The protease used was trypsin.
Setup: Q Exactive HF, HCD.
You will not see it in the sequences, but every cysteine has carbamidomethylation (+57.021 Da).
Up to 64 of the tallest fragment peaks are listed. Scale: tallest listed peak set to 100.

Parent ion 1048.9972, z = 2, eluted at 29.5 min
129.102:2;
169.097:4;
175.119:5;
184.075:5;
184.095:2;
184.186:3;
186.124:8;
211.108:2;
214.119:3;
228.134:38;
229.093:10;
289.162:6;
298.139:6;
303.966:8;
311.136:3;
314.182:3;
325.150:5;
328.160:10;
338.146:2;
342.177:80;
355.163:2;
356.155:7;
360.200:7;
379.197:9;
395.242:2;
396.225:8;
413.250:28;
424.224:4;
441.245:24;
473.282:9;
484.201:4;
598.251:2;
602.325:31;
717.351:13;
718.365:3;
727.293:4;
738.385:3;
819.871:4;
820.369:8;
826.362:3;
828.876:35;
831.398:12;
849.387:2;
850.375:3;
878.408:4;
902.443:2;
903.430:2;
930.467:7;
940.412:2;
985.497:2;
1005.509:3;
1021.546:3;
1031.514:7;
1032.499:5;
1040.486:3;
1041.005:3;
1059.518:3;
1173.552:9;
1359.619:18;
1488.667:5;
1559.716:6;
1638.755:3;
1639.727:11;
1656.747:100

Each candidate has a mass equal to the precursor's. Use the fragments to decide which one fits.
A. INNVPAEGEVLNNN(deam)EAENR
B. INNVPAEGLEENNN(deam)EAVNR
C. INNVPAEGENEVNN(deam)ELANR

C, sequence INNVPAEGENEVNN(deam)ELANR.

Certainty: very high, 98%
Peak assignments: 169.097 int PA; 175.119 y1; 186.124 int NV-CO; 211.108 b2-NH3; 214.119 int NV; 228.134 b2; 229.093 int NN; 289.162 y2; 298.139 int PAE; 314.182 a3; 325.150 b3-NH3; 328.160 int NNV; 342.177 b3; 355.163 int PAEG; 360.200 y3; 413.250 a4; 424.224 b4-NH3; 441.245 b4; 473.282 y4; 484.201 int PAEGE; 598.251 int PAEGEN; 602.325 y5; 717.351 y6; 738.385 b7; 819.871 y15-H2O++; 820.369 y15-NH3++; 828.876 y15++; 831.398 y7; 878.408 y16++; 930.467 y8; 1040.486 prec-NH3++; 1059.518 y9; 1173.552 y10; 1359.619 y12; 1488.667 y13; 1559.716 y14; 1638.755 y15-H2O; 1639.727 y15-NH3; 1656.747 y15